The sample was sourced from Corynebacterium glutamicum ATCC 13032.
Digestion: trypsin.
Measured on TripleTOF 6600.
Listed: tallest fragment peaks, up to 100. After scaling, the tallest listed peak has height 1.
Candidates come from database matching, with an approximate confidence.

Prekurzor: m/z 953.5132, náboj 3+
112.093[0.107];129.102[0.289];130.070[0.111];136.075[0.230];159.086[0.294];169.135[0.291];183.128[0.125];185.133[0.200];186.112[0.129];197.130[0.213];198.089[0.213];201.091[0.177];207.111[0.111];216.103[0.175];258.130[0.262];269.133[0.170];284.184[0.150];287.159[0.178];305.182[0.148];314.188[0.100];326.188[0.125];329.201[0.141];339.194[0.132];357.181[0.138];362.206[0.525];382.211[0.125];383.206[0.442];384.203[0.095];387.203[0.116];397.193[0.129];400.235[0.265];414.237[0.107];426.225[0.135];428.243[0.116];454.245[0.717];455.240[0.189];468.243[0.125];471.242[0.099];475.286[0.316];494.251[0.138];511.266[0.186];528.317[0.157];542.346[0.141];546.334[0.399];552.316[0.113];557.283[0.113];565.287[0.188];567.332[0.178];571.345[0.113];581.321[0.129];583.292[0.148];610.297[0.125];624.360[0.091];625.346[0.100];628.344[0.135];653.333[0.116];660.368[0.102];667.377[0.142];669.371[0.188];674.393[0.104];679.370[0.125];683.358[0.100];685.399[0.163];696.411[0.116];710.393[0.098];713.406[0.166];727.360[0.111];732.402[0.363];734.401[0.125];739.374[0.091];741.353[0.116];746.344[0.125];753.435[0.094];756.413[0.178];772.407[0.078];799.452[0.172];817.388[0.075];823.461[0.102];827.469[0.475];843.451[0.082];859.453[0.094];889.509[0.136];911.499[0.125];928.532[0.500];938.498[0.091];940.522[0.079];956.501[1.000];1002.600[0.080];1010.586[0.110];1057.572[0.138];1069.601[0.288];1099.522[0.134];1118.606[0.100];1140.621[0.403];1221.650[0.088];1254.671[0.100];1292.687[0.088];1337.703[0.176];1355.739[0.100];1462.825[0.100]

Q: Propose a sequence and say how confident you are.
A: KSLAGLDAAELANTVIAYEPVWAIGTGK
How sure: confident, 99%

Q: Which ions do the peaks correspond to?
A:
956.50 b10
454.25 int(PVWA)
362.21 y4
928.53 y9
827.47 b9
1140.62 b12
546.33 y6
732.40 y7
475.29 y5
129.10 y1-H2O
1069.60 b11
136.08 imm(Y)
669.37 b14-H2O++
756.41 b8
567.33 int(PVWAI)
1337.70 b14-H2O
685.40 b7
528.32 y6-H2O
305.18 y3
667.38 b7-H2O
1057.57 y10
357.18 int(AGLD)
911.50 y9-NH3
414.24 b9++
1355.74 b14
1254.67 b13
938.50 b10-H2O
1221.65 y24-NH3++

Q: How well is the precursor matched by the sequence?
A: The calculated value is m/z 953.5148, and the resulting error is -1.7 ppm.

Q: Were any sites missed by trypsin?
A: 1, C-terminal to K1.

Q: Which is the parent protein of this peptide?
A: Triosephosphate isomerase (tpiA, P19583), residues 154 to 181.

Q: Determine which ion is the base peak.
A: m/z 956.501, ion b10, the first 10 residues (KSLAGLDAAE), charge 1+.